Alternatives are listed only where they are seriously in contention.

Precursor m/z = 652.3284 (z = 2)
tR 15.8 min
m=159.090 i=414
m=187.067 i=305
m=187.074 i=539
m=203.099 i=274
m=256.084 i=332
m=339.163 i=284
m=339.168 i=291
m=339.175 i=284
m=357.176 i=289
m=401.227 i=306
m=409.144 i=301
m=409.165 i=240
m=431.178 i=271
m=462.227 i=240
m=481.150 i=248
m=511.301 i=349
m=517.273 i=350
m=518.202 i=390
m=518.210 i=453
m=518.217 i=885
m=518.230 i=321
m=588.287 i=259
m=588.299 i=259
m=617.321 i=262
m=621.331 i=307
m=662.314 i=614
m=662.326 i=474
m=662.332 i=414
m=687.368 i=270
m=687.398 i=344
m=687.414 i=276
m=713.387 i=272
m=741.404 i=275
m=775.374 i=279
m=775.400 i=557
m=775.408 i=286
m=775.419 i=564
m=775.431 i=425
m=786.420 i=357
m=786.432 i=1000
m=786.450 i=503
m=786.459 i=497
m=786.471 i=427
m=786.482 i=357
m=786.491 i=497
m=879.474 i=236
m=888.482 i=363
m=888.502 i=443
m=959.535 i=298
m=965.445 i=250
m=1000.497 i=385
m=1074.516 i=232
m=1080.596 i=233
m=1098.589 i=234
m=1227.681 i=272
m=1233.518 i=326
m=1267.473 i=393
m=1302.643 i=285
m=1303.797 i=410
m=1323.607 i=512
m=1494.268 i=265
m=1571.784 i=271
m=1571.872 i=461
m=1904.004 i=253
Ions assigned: 662.314 y6, 775.400 y7 +L, 888.482 y8 +L, 713.387 b8
Proposed sequence: DTGAALLAESRAE
Reliability: probable
Chemical formula: C53H90N16O22; Mass error: +0.5 ppm; Intensity explained: 8%; Bonds covered: 4 of 12; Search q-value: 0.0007; From protein: Sulfhydryl oxidase 1 (QSOX1, O00391); Position in protein: 646-658; Neutral mass: 1302.642 Da; Order taken from the database: D1-A5, E9-E13

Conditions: The analysed material came from Homo sapiens. The sample: run type: fraction series; strain: IHW09031; material: HLA-homozygous B lymphoblastoid cells; medium: RPMI with 15% fetal bovine serum and sodium pyruvate; extract: HLA-DQ-bound peptides (SPVL3 antibody affinity eluate); fraction: RP-HPLC fraction 19. Undigested sample; no protease applied. Spectrometer: TripleTOF 5600.